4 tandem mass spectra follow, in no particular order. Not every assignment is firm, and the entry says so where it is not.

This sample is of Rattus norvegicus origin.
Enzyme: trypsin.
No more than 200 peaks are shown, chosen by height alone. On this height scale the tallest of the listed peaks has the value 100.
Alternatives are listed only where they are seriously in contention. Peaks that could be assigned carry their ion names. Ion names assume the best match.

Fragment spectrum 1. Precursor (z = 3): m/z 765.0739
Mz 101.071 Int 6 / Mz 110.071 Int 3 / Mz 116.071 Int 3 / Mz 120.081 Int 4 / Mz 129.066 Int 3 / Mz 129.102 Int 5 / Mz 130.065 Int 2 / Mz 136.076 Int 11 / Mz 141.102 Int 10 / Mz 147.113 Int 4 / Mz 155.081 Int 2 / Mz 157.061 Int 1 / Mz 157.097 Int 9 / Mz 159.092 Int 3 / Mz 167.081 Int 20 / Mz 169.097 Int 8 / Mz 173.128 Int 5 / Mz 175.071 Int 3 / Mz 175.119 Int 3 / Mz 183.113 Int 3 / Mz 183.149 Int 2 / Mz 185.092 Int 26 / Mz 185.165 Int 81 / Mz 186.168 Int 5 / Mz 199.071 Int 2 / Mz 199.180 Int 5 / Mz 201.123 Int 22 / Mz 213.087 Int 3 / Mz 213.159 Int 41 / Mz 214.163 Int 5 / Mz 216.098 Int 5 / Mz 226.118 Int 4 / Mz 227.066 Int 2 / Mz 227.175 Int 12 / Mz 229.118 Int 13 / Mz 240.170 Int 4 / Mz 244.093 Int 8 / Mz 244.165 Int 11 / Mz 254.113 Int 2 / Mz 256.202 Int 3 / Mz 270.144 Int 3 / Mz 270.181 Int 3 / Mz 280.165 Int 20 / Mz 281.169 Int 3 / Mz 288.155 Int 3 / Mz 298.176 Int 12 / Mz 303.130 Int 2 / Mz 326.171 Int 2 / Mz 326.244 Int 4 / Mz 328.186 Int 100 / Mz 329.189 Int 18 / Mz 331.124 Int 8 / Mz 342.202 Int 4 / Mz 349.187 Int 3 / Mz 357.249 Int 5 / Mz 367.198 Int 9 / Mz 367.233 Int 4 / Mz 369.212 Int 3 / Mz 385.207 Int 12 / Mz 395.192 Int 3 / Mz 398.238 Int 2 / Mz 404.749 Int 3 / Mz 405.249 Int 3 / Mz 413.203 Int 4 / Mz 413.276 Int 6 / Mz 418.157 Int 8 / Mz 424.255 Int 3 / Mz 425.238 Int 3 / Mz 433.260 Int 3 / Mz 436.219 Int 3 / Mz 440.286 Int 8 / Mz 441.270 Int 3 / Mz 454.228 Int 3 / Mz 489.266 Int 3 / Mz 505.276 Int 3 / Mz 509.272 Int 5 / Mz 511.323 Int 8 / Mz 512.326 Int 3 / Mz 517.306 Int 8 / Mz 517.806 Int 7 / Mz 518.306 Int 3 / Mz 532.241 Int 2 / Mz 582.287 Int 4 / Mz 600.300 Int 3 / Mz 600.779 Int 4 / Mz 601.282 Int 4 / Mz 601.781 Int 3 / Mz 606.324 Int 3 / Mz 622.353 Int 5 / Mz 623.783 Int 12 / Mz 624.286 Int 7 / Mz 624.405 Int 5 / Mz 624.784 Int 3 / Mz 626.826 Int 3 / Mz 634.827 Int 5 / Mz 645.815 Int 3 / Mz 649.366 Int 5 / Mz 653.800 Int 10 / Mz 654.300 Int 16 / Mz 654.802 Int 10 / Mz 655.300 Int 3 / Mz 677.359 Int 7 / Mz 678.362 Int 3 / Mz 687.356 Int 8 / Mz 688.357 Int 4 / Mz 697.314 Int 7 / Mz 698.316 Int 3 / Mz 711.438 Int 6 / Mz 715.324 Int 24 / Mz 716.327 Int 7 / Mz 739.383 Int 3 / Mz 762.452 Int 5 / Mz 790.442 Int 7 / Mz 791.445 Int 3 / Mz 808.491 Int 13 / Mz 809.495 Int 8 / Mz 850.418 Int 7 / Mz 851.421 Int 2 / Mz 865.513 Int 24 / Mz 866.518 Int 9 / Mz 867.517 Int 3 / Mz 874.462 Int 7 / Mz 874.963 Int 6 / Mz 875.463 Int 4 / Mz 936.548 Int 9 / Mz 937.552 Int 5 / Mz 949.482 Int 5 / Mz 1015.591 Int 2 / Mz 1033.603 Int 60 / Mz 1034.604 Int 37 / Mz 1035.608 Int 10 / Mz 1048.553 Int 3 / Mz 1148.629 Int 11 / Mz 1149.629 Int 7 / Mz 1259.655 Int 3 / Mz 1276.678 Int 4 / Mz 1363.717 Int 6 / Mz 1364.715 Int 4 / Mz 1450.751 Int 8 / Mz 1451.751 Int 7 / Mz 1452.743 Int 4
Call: unassigned

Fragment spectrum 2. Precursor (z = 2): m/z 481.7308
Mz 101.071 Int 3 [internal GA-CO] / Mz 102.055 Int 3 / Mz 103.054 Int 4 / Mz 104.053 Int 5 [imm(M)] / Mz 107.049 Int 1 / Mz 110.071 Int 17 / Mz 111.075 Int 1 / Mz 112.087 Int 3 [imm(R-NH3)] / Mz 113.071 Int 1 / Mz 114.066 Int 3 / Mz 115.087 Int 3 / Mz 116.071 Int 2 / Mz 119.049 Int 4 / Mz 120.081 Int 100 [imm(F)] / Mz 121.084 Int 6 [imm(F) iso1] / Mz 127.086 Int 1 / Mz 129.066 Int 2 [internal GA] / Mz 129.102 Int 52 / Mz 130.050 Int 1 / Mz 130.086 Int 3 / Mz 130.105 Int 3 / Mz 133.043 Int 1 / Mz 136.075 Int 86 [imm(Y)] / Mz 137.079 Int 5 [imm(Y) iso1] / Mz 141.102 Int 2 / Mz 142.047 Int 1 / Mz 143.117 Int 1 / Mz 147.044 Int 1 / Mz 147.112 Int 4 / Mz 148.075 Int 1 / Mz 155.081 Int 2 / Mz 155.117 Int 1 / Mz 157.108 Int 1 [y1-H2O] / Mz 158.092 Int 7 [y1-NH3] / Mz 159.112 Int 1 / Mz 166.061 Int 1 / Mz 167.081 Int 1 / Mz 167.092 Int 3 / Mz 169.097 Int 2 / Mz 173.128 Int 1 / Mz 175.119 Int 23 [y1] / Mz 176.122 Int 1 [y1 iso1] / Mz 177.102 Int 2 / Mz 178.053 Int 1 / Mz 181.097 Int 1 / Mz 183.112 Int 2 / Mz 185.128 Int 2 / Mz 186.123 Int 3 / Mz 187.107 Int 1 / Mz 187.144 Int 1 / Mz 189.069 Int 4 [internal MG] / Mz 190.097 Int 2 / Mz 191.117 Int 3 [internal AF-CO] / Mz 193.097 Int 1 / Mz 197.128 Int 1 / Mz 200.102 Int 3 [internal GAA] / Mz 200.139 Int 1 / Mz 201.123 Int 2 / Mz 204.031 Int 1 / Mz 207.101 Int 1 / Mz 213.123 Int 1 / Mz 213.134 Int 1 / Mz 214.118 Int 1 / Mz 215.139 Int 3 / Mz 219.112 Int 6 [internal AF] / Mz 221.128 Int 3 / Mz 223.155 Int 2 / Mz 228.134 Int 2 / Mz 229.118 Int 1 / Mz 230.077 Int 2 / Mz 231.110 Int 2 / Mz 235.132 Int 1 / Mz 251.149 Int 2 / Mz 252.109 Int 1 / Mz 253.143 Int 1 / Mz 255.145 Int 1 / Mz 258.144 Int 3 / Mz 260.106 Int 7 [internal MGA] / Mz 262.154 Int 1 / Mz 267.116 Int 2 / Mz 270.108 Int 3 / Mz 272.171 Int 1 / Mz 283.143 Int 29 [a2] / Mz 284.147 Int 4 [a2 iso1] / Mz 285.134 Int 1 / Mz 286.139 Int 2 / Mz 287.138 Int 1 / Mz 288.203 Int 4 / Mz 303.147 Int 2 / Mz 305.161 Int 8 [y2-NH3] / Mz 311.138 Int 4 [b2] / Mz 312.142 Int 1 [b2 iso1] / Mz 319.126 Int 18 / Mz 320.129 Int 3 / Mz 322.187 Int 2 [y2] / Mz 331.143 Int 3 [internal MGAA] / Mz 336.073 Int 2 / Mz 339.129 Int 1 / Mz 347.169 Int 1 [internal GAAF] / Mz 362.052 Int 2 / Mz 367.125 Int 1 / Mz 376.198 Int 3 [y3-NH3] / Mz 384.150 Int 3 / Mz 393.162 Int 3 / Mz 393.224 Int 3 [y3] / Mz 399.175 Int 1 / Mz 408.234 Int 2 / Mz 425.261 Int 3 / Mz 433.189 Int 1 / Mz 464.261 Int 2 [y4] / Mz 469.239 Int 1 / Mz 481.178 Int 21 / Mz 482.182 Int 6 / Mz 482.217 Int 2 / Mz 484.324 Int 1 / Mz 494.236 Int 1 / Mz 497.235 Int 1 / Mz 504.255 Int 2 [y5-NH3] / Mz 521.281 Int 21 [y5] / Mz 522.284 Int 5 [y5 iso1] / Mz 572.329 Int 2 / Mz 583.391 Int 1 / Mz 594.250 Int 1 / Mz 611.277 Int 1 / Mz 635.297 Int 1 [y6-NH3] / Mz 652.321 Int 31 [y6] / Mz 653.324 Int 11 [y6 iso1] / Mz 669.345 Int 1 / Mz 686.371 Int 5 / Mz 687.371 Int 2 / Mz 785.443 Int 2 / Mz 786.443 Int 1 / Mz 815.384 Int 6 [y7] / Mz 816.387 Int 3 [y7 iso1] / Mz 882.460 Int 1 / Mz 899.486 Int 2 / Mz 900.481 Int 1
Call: FYMGAAFR (confidence 99%)
Monoisotopic mass: 961.4480 Da
Matched intensity: 59%
Protein's organism: Rattus norvegicus

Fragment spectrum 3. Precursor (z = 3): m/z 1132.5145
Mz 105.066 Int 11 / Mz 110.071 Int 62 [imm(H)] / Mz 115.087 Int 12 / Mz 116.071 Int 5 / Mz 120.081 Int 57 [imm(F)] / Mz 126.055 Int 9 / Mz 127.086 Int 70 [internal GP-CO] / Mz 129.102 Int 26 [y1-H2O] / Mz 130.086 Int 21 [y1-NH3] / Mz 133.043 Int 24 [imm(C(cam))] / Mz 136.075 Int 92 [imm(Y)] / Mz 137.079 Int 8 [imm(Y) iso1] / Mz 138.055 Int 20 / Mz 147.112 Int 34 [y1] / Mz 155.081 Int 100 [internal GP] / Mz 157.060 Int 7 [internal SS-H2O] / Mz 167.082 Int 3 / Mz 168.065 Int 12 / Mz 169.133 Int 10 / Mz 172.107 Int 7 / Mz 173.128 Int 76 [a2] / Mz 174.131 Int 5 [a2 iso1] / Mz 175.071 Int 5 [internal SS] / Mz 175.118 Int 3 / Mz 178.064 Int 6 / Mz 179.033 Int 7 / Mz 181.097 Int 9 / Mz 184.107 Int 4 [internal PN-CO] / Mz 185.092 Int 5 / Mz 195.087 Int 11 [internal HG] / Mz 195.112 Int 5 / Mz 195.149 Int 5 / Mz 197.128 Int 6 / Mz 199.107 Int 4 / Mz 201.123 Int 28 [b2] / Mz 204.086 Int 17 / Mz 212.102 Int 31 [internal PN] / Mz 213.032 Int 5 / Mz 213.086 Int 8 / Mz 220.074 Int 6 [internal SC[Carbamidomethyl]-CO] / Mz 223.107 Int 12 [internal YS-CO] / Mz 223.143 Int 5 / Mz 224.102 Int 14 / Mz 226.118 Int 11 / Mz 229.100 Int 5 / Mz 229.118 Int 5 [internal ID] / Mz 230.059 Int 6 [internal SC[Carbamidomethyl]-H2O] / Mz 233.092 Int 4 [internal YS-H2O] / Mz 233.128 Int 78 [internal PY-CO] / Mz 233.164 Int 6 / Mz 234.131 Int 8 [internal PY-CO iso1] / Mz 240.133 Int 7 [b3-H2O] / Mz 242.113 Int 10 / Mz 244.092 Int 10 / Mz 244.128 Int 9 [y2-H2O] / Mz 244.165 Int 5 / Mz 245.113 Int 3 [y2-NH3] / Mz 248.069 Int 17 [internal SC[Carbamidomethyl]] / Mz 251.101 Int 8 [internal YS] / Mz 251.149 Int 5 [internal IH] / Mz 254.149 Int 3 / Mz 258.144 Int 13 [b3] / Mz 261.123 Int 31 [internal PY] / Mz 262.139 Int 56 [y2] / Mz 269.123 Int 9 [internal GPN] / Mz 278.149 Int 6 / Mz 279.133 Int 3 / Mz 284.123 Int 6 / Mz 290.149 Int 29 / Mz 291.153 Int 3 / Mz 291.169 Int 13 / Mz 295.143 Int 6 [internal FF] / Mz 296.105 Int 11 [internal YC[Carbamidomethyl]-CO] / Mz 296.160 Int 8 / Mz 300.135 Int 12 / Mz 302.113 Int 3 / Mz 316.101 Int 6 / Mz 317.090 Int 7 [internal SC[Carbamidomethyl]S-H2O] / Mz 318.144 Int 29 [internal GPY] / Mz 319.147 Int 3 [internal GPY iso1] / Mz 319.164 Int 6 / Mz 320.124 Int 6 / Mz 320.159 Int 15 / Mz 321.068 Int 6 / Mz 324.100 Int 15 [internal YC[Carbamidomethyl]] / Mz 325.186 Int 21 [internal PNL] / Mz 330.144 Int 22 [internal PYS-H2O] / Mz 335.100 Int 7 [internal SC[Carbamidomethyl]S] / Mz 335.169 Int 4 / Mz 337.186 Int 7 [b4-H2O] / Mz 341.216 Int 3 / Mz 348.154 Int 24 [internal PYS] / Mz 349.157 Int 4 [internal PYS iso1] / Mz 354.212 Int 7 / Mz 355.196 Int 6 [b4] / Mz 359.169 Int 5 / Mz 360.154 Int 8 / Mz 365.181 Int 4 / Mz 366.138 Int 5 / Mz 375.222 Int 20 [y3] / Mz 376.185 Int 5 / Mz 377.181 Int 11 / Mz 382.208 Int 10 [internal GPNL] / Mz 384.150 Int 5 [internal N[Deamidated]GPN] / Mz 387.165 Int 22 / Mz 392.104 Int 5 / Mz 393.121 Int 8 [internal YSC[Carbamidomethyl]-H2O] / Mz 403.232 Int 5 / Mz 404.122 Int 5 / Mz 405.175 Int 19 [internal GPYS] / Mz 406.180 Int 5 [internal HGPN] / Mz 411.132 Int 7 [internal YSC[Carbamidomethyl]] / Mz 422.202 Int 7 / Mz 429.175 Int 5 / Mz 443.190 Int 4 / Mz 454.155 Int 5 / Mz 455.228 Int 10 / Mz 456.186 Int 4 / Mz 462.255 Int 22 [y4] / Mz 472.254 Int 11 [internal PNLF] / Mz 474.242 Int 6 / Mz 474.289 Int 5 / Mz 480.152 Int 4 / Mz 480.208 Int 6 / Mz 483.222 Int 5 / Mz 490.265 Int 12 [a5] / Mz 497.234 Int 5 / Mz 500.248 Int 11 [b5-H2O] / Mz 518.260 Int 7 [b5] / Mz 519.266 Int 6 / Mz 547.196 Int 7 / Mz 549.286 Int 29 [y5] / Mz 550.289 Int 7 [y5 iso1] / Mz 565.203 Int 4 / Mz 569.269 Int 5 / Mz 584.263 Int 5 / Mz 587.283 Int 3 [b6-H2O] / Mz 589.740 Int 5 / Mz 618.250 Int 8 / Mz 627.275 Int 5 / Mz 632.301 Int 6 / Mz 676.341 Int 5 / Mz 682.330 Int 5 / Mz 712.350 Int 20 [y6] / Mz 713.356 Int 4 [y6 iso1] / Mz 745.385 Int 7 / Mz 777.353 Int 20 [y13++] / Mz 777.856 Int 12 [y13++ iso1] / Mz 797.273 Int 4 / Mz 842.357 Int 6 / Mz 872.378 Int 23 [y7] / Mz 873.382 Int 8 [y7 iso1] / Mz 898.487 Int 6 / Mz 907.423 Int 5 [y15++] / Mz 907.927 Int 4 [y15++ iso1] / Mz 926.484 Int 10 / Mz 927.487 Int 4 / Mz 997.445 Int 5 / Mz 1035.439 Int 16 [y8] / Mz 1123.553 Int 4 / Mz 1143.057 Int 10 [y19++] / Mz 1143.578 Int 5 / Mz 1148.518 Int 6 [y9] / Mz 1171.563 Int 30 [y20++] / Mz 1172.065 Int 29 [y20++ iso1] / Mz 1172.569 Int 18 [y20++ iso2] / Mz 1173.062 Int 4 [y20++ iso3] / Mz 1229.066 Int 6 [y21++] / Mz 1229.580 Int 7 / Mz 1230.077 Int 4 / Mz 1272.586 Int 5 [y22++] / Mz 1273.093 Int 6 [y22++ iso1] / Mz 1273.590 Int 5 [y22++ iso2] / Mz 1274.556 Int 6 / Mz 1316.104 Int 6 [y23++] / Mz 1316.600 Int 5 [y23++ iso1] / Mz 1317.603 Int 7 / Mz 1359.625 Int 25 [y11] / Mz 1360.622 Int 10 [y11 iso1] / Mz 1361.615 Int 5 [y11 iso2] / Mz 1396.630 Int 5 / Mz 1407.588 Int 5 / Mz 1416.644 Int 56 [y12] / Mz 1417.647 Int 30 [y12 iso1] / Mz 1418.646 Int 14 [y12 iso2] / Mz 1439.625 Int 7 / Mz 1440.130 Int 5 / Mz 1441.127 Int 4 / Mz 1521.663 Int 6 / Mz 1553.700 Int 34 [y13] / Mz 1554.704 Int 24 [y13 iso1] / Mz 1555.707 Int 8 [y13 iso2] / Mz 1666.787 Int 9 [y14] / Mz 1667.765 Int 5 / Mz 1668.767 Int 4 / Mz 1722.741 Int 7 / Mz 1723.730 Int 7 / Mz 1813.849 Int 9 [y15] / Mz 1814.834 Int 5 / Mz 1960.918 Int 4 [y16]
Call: SLGPYSC[Carbamidomethyl]SSN[Deamidated]GPNLFFIHGPNLYC[Carbamidomethyl]YSSIDK (confidence 95%)
Monoisotopic mass: 3394.5275 Da
Matched intensity: 71%
Protein's organism: Rattus norvegicus

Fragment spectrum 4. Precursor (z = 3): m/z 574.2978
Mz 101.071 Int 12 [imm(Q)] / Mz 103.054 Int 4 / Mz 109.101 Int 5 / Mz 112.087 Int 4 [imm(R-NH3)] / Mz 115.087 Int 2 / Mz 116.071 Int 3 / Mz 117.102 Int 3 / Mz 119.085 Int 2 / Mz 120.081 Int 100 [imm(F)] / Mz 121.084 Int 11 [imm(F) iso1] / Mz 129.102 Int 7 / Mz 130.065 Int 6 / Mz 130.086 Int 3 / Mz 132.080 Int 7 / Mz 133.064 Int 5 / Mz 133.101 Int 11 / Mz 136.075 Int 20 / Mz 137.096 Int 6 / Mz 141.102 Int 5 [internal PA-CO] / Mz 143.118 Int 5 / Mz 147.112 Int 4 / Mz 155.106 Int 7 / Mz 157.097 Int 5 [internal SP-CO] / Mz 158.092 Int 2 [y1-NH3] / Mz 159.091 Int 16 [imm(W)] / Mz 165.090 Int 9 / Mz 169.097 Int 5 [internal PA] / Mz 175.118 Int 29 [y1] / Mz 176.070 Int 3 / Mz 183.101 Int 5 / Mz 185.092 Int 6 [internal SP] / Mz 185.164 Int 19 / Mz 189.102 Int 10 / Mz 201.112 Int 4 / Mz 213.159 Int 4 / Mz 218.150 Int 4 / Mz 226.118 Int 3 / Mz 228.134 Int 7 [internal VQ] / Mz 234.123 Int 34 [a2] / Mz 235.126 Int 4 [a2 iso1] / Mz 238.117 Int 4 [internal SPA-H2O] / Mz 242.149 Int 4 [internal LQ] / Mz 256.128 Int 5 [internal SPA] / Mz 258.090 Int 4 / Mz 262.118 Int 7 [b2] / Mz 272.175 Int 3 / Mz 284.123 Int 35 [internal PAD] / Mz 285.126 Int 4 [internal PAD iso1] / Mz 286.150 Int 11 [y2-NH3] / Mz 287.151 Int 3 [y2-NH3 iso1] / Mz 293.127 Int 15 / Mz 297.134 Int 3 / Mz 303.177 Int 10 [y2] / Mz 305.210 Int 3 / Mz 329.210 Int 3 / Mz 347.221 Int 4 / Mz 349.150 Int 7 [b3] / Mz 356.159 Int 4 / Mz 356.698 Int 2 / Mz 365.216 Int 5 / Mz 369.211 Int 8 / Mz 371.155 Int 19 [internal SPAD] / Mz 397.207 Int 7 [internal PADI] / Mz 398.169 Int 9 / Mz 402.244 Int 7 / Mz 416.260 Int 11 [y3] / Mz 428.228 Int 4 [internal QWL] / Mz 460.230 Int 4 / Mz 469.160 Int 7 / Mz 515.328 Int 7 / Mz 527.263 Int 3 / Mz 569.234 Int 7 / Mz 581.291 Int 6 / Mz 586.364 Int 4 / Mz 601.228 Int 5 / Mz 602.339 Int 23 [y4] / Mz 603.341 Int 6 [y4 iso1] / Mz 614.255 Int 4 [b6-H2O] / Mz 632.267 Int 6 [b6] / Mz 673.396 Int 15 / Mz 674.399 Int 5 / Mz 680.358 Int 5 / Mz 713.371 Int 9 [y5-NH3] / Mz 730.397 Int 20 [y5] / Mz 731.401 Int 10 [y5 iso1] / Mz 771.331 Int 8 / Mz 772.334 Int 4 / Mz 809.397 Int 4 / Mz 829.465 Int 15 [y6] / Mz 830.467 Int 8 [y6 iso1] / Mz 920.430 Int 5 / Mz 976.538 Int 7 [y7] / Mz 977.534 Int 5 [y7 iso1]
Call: [Carbamidomethyl]-GFSPADIFVQWLQR (confidence 70%)